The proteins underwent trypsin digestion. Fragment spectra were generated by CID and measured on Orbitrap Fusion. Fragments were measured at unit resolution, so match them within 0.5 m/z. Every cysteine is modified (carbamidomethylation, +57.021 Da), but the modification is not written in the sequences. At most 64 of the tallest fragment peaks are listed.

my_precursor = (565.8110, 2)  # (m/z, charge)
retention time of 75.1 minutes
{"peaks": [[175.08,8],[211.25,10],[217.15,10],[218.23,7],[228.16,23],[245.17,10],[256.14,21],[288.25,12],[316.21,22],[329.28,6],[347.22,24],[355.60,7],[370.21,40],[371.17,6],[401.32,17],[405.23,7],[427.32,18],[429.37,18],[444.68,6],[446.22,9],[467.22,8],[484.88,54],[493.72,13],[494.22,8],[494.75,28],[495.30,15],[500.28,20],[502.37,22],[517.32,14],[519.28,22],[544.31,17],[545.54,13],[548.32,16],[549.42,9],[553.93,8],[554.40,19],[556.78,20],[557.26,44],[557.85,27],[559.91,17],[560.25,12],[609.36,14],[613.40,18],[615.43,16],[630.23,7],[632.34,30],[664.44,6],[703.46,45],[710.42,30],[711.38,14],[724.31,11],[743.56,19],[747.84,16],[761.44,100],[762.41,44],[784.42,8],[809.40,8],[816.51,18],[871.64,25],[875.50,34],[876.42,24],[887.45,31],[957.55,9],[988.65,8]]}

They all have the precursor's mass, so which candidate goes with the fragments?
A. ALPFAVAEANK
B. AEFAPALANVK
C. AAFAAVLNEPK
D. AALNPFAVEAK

D, i.e. AALNPFAVEAK.

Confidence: 99%
Annotation:
761.44: y7
557.26: precursor-H2O++
762.41: y7 isotope
370.21: b4
875.50: y8
494.75: y9++
347.22: y3
876.42: y8 isotope
228.16: a3
256.14: b3
500.28: y5-NH3
517.32: y5
446.22: y4
988.65: y9
467.22: b5
784.42: b8
329.28: y3-H2O
664.44: y6
371.17: b4 isotope